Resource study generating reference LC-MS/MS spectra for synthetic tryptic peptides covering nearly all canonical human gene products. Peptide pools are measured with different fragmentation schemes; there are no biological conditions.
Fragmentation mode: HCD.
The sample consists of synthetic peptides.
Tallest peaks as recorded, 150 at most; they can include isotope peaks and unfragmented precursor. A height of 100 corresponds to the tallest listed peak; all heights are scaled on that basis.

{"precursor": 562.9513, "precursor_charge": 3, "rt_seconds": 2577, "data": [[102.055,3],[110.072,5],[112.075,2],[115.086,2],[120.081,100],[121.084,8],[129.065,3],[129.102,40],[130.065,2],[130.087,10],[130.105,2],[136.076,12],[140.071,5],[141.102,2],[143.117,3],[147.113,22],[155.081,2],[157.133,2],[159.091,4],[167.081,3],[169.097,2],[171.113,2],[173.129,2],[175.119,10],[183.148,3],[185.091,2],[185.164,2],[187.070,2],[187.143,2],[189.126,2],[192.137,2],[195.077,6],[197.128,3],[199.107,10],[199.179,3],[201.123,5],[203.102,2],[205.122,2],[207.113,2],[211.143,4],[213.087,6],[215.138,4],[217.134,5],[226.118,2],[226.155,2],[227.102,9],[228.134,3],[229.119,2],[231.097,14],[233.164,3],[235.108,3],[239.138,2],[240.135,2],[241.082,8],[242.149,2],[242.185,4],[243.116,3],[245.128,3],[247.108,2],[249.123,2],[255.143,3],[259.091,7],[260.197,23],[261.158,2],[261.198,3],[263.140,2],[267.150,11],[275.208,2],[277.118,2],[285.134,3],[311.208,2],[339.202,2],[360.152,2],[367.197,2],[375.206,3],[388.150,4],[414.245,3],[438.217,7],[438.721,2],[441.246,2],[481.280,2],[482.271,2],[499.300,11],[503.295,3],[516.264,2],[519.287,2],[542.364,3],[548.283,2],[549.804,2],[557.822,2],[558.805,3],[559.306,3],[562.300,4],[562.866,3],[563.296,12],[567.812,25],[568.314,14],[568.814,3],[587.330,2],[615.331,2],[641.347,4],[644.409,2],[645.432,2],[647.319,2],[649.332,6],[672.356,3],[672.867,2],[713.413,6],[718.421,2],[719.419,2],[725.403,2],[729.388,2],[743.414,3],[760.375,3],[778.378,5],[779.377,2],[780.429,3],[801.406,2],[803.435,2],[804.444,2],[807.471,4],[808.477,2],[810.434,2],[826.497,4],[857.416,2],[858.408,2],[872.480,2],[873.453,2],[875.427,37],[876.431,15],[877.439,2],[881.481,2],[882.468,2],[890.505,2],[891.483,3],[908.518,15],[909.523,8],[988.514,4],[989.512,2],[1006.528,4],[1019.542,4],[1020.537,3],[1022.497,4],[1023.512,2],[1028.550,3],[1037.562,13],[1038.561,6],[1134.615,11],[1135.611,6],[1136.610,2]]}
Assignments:
147.113: y1 +K
260.197: y2 +L
644.409: y5 +RLD
807.471: y6 +Y
908.518: y7 +T
1037.562: y8 +E
519.287: y8++
1134.615: y9 +P
567.812: y9++
641.347: y10++ +F
259.091: b2 +EE
129.102: y1-H2O
130.087: y1-NH3
242.185: y2-H2O
890.505: y7-H2O
1019.542: y8-H2O
558.805: y9-H2O++
241.082: b2-H2O
388.150: b3-H2O
102.055: a1
231.097: a2
199.107: internal PE-CO
201.123: internal LD-CO
217.134: internal FP-CO
227.102: internal PE
229.119: internal LD
245.128: internal FP
249.123: internal EF-CO
277.118: internal EF
548.283: internal YRLD
647.319: internal PETYR
120.081: immonium F
136.076: immonium Y
121.084: immonium F iso1
130.105: y1-H2O iso1
261.198: y2 iso1
559.306: y9-H2O++ iso1
568.314: y9++ iso1
568.814: y9++ iso2
808.477: y6 iso1
909.523: y7 iso1
1020.537: y8-H2O iso1
1038.561: y8 iso1
1135.611: y9 iso1
1136.610: y9 iso2
Rank 1: EEFFPETYRLDLK (prob. 99%)
Elemental formula: C79H115N17O24
Calculated mass: 1685.8301 Da